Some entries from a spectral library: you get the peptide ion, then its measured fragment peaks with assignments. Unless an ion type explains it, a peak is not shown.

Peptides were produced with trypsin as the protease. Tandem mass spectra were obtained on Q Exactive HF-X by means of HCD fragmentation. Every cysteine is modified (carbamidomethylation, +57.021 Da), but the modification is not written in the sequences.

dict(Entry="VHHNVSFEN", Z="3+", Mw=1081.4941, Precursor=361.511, mass=[102.057,110.073,120.083,133.063,207.116,235.111,237.138,244.625,252.113,277.124,294.160,328.671,337.677,351.182,374.197,402.207,411.213,438.217,488.243,587.314,656.335,674.346,803.403,821.414], intensity=[342,117,1000,585,175,68,82,44,76,62,157,357,290,49,106,99,117,43,164,104,310,161,39,44], ion=["imm. E","imm. H","imm. F","y1","internal SF-CO","internal SF","b2","b4 2+","internal HN","internal FE","b5 2+","b6-H2O 2+","b6 2+","internal HNV","b3","b7-H2O 2+","b7 2+","internal HNVS","b4","b5","b6-H2O","b6","b7-H2O","b7"])
ID confidence: near certain

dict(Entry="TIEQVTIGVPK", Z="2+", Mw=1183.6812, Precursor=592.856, mass=[101.073,129.104,130.088,147.115,173.131,187.147,201.126,215.142,226.158,240.101,244.169,258.112,343.239,344.188,400.261,513.348,553.304,614.398,713.466,841.526,952.556,970.570], intensity=[65,92,29,75,211,1000,67,271,53,75,396,63,46,43,114,47,35,147,112,81,29,273], ion=["imm. Q","y1-H2O","y1-NH3","y1","internal VT-CO","a2","internal VT","b2","y2-H2O","internal EQ-H2O","y2","internal EQ","y3","b3","y4","y5","b5-H2O","y6","y7","y8","y9-H2O","y9"])
ID confidence: near certain